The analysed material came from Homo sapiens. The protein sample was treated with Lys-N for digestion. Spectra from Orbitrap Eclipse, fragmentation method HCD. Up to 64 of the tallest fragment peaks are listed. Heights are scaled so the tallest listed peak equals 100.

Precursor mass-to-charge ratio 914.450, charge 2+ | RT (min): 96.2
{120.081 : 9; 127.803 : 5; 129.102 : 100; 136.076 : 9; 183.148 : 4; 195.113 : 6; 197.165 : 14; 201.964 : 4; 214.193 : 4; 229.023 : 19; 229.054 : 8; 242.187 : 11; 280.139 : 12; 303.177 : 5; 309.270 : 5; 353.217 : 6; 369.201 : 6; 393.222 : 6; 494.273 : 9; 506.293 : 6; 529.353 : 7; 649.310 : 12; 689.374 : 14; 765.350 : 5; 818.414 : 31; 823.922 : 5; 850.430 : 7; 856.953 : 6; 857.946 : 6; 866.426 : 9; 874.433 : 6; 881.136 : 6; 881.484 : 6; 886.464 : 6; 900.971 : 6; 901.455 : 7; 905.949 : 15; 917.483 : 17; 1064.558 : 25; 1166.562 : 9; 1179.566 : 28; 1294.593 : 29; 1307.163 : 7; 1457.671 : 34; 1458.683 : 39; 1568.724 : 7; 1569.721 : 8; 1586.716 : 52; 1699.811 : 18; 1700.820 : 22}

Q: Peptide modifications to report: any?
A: Yes, report carbamidomethylation on C10.

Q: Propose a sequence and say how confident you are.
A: KIEYDDFVEC[Carbamidomethyl]LLRQ, probability 0.99

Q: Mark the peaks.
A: 303.177 -> y2, 529.353 -> y4, 689.374 -> y5, 818.414 -> y6, 917.483 -> y7, 1064.558 -> y8, 1179.566 -> y9, 1294.593 -> y10, 1457.671 -> y11, 1586.716 -> y12, 1699.811 -> y13, 242.187 -> b2, 649.310 -> b5, 1568.724 -> y12-H2O, 353.217 -> b3-H2O, 214.193 -> a2, 905.949 -> precursor-NH3++, 120.081 -> Imm-F, 136.076 -> Imm-Y, 1458.683 -> y11 iso1, 1569.721 -> y12-H2O iso1, 1700.820 -> y13 iso1

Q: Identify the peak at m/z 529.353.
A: What appears at m/z 529.353 is y4, namely the last 4 residues (LLRQ), charge 1+.

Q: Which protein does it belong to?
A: NADH dehydrogenase [ubiquinone] iron-sulfur protein 5 (NDUFS5, O43920), residues 57 to 70.

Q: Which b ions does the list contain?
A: b2 and b5.